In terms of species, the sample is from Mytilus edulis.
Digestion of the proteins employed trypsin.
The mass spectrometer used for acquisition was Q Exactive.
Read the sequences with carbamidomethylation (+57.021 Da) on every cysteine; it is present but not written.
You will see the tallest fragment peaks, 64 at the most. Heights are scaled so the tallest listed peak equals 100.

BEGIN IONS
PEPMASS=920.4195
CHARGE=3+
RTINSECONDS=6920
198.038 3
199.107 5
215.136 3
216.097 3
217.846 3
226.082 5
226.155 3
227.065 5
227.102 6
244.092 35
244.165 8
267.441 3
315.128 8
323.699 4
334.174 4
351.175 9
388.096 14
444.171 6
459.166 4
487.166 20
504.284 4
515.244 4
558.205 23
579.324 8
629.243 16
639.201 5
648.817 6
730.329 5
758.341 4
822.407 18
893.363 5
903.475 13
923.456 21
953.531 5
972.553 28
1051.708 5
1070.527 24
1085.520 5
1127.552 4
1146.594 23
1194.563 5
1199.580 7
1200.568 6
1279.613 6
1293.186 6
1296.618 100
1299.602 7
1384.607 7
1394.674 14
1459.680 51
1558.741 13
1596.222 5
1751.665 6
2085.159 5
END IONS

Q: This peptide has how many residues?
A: 23 residues.

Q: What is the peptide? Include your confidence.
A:
  DQAEM(ox)M(ox)LVNHVYPEFTNESGFLR, probability 0.99

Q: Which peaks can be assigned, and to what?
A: 1296.618 y11 | 1459.680 y12 | 244.092 b2 | 1070.527 y9 | 923.456 y8 | 822.407 y7 | 1558.741 y13 | 351.175 int. VNH | 315.128 b3 | 579.324 y5 | 648.817 y11++ | 227.102 int. PE | 444.171 b4 | 227.065 b2-NH3 | 199.107 int. PE-CO | 226.082 b2-H2O | 216.097 a2

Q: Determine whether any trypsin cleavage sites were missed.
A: Missed cleavages: none.

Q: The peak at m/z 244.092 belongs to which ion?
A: Peak at m/z 244.092, assigned b2: the first 2 residues (DQ), charge 1+.